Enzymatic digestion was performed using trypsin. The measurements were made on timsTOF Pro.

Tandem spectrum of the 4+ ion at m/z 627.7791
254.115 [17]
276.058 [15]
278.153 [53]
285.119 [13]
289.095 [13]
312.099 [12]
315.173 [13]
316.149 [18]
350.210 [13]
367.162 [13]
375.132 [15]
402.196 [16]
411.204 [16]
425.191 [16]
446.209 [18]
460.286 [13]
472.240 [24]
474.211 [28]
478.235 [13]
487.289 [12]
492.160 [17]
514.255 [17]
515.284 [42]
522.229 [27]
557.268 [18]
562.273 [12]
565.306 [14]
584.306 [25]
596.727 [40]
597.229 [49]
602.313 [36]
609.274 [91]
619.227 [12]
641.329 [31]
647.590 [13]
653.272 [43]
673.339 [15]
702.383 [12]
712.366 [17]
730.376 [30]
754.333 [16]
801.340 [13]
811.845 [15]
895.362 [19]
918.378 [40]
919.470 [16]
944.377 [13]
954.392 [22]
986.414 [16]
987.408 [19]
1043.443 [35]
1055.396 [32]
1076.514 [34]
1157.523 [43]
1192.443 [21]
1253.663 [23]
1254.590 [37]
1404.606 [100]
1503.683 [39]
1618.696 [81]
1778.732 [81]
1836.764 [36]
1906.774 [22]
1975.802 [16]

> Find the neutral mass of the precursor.
2507.087 Da, obtained as 4 × (m/z − 1.00728).

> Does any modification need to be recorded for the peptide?
Yes. What should be reported: carbamidomethylation on C9 and carbamidomethylation on C15.

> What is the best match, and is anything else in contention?
AKDSLSAGC(+57.02)DVVLHC(+57.02)NGDMAEMK
Estimated confidence: 0.99
Lower-ranked matches: none found

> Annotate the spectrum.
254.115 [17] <none>
276.058 [15] <none>
278.153 [53] <y2+>
285.119 [13] <none>
289.095 [13] <AGC(+57.02) internal>
312.099 [12] <none>
315.173 [13] <none>
316.149 [18] <DSL internal>
350.210 [13] <none>
367.162 [13] <none>
375.132 [15] <C(+57.02)DV internal>
402.196 [16] <b4+>
411.204 [16] <none>
425.191 [16] <none>
446.209 [18] <none>
460.286 [13] <none>
472.240 [24] <none>
474.211 [28] <none>
478.235 [13] <y4+>
487.289 [12] <a5+>
492.160 [17] <none>
514.255 [17] <none>
515.284 [42] <b5+>
522.229 [27] <none>
557.268 [18] <none>
562.273 [12] <none>
565.306 [14] <none>
584.306 [25] <b6-H2O+>
596.727 [40] <y10++>
597.229 [49] <y10++ isotope>
602.313 [36] <b6+>
609.274 [91] <y5+>
619.227 [12] <none>
641.329 [31] <none>
647.590 [13] <none>
653.272 [43] <y11++>
673.339 [15] <b7+>
702.383 [12] <none>
712.366 [17] <b8-H2O+>
730.376 [30] <b8+>
754.333 [16] <none>
801.340 [13] <y14-NH3++>
811.845 [15] <none>
895.362 [19] <y8+>
918.378 [40] <y16++>
919.470 [16] <none>
944.377 [13] <none>
954.392 [22] <none>
986.414 [16] <none>
987.408 [19] <b10-H2O+>
1043.443 [35] <none>
1055.396 [32] <y9+>
1076.514 [34] <none>
1157.523 [43] <none>
1192.443 [21] <y10+>
1253.663 [23] <none>
1254.590 [37] <none>
1404.606 [100] <y12+>
1503.683 [39] <y13+>
1618.696 [81] <y14+>
1778.732 [81] <y15+>
1836.764 [36] <none>
1906.774 [22] <y17+>
1975.802 [16] <y18-H2O+>

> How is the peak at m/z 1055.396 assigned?
It is y9+ at m/z 1055.396: the last 9 residues (CNGDMAEMK), charge 1+.